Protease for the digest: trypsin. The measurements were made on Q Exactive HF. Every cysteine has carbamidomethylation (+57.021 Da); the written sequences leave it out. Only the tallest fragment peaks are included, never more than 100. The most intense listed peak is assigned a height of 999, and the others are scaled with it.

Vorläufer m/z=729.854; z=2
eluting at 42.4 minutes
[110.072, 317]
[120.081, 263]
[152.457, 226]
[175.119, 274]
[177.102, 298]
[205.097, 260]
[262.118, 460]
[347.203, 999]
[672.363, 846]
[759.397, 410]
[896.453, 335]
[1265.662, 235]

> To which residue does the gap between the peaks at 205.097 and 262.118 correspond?
The spacing comes out at 57.021. That corresponds to glycine (G), residue mass 57.021.

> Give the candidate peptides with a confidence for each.
1) GFGATEHSPIDATR 99%

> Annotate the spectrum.
ion	m/z
y1	175.119
y3	347.203
y6	672.363
y7	759.397
y8	896.453
b2	205.097
b3	262.118
a2	177.102
Imm-H	110.072
Imm-F	120.081

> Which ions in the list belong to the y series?
y1, y3, y6, y7 and y8.